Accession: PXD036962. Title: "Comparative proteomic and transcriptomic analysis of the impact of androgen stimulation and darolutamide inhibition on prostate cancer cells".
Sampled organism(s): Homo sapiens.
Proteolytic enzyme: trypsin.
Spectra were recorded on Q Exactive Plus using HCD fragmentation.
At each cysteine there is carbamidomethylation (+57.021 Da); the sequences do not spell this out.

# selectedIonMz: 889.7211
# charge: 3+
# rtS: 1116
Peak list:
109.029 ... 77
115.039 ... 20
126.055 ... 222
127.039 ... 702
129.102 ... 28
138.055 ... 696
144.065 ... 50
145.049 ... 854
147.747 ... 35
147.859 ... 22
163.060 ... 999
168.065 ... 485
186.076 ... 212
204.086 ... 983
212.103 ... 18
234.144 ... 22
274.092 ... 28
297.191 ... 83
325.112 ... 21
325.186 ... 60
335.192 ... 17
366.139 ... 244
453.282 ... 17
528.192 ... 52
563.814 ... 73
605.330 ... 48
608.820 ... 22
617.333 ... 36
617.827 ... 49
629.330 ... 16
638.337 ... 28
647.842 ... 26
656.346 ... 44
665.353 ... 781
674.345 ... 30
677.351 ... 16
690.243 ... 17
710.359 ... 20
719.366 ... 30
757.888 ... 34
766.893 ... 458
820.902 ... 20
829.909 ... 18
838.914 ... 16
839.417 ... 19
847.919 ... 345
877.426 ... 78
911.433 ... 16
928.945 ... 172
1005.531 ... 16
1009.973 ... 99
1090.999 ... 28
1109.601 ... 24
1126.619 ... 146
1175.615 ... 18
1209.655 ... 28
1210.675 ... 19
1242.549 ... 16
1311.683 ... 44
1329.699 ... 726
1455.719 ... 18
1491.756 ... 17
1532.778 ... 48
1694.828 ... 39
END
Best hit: GPGIKPN[+1540.5285]QTSK
Estimated probability: 0.90
Also possible: n/a
PTMs: an N-glycan of composition HexNAc2Hex7 on N7
Calculated monoisotopic mass: 2666.1427 Da
Precursor error: -0.5 ppm
Backbone bonds with an ion: 5 of 10
Observed mass: 2666.141 Da
Residues whose order the peaks leave open: G1-G3, P6-Q8, S10-K11
Identified fragments: y2 234.144; y3 335.192; y6 674.345; b3 212.103; b4 325.186; b5 453.282; y1-H2O 129.102; a4 297.191; ox HexNAc fragment 138.055; ox HexNAc fragment 144.065; ox HexNAc-2H2O 168.065; ox HexNAc-H2O 186.076; ox HexNAc 204.086; ox HexHexNAc 366.139; ox Hex2HexNAc 528.192; Y0²⁺ 563.814; Y1²⁺ 665.353; Y2²⁺ 766.893; Y3²⁺ 847.919; Y4²⁺ 928.945; Y5²⁺ 1009.973; Y0 1126.619; Y1 1329.699; Y2 1532.778; Y3 1694.828